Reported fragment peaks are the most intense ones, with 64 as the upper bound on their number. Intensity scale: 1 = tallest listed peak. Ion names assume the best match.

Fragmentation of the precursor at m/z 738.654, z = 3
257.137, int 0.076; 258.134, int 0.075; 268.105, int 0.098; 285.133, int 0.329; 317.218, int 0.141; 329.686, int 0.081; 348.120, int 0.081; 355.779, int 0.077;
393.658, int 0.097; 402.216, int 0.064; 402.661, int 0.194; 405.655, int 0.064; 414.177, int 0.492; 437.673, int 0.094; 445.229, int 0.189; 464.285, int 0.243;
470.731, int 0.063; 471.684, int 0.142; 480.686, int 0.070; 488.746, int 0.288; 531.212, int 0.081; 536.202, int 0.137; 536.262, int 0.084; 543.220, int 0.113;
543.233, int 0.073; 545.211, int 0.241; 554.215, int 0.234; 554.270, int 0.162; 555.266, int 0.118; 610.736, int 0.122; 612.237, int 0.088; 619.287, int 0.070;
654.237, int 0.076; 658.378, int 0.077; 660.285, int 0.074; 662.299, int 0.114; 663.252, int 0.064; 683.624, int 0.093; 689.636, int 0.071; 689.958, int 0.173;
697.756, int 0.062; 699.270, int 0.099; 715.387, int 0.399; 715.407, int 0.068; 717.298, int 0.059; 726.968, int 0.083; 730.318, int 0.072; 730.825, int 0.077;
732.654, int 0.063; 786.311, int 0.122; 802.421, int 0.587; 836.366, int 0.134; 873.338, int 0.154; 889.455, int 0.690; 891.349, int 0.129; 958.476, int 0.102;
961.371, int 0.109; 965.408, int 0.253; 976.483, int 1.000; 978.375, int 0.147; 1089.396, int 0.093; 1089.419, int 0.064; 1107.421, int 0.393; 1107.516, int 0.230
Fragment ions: 317.218 = y3 +GLK | 464.285 = y4 +F | 329.686 = y6^2+ +GH | 715.387 = y7 +G | 802.421 = y8 +S | 889.455 = y9 +S | 445.229 = y9^2+ | 976.483 = y10 +S | 488.746 = y10^2+ | 1107.516 = y11 +M | 554.270 = y11^2+ | 662.299 = y13^2+ +SE | 836.366 = y17^2+ | 965.408 = y19^2+ +EE | 285.133 = b2 +FH | 414.177 = b3 +E | 543.220 = b4 +E | 402.661 = b7^2+ +SSS | 891.349 = b8 +S | 978.375 = b9 +S | 1107.421 = b10 +E | 554.215 = b10^2+ | 663.252 = b12^2+ +MS | 958.476 = y10-18 | 612.237 = b5-18 | 699.270 = b6-18 | 786.311 = b7-18 | 393.658 = b7-18^2+ | 873.338 = b8-18 | 480.686 = b9-18^2+ | 1089.419 = b10-18 | 545.211 = b10-18^2+ | 610.736 = b11-18^2+ | 654.237 = b12-18^2+ | 697.756 = b13-18^2+ | 257.137 = a2 | 732.654 = precursor-18^3+ | 348.120 = SEM internal
Matches:
#1 FHEESSSSSEMSSSGGHFGLK (confidence 99%)
Modifications: none; Chemical formula: C92H136N26O36S; Share of listed intensity explained: 78%; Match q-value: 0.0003; Protein match: Seminal vesicle secretory protein 5 (Svs5, P30933); Location: 79-99; Taxon: Mus musculus; Observed mass: 2212.940 Da

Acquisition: Species sampled: Mus musculus. Conditions of this sample: material: muscle; extract: endogenous peptide extract. Take into account that no protease digestion was applied to these peptides. Measurements were performed with timsTOF HT as the instrument.